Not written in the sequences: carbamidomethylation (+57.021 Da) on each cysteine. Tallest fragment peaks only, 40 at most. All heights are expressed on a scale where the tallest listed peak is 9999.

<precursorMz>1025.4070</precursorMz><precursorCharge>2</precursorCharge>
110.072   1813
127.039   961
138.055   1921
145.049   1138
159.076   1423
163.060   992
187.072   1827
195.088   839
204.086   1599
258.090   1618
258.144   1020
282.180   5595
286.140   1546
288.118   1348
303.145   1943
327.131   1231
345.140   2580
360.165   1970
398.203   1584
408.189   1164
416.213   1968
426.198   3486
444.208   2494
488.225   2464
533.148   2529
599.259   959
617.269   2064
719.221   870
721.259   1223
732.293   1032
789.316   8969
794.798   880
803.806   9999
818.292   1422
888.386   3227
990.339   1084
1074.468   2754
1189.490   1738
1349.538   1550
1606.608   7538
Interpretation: VGTGEPCCDWVGDEGAGHF, 99%
Precursor error: +0.1 ppm
Explained intensity: 76%
Cleavages seen: 11 of 18
Protein match: 6-phosphogluconate dehydrogenase, decarboxylating (PGD, P52209)
Residues: 164-182
Organism: Homo sapiens
Annotation: imm H = 110.072 | GT internal = 159.076 | GE internal = 187.072 | GH internal = 195.088 | PC internal = 258.090 | b3 = 258.144 | TGE internal = 288.118 | y2 = 303.145 | GTGE internal = 345.140 | y3 = 360.165 | a5 = 416.213 | b5-H2O = 426.198 | b5 = 444.208 | y5 = 488.225 | PCCD internal = 533.148 | y6-H2O = 599.259 | y6 = 617.269 | y7 = 732.293 | y8 = 789.316 | y14-H2O²⁺ = 794.798 | y14²⁺ = 803.806 | PCCDWV internal = 818.292 | y9 = 888.386 | y10 = 1074.468 | y11 = 1189.490 | y14 = 1606.608

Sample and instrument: This sample is of Homo sapiens origin. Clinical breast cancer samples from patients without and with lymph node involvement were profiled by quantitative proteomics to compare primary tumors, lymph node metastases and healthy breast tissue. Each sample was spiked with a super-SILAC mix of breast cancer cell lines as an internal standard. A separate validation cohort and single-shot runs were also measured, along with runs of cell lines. Frag. method: HCD.